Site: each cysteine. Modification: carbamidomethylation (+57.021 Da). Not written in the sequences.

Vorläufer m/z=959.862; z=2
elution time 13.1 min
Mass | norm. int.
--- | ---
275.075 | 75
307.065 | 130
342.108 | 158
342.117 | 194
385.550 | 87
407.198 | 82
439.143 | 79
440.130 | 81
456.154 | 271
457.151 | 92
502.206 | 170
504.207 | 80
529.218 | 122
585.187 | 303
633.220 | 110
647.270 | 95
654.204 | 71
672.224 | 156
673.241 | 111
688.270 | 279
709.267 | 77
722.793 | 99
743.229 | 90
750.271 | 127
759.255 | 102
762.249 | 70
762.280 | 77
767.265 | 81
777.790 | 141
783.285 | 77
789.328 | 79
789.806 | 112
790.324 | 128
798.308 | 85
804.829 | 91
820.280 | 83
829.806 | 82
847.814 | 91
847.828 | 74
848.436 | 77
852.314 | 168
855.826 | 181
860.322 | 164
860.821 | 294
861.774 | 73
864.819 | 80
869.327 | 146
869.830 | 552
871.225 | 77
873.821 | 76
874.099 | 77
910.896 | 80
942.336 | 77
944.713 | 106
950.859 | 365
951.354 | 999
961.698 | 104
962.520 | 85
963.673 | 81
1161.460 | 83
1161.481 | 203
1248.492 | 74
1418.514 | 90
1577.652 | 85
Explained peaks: 342.108 y2, 456.154 y3, 502.206 b5, 585.187 y4, 654.204 y5-H2O, 672.224 y5, 688.270 b7, 709.267 y12(2+), 759.255 y6, 789.328 b15(2+), 860.322 b16-H2O(2+), 860.821 b16-NH3(2+), 869.327 b16(2+), 950.859 parent-H2O(2+), 951.354 parent-NH3(2+), 1577.652 b15
Likeliest peptide: VGDTEGEYHTASSENCY
Estimated confidence: almost certain, 99%
PTMs: only the fixed ones
Formula: C78H111N21O34S
Monoisotopic mass: 1917.7323 Da
Share of listed intensity explained: 42%
Bond coverage: 8 of 16
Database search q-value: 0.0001
Specificity: one end was not made by the enzyme
Order not shown by the fragments: V1-E5, G6-E7, Y8-A11

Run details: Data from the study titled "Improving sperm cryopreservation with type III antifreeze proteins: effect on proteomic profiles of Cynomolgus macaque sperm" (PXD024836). Sample details: organism: Macaca fascicularis; material: sperm. Proteolytic enzyme: trypsin. Analysis was carried out on timsTOF Pro.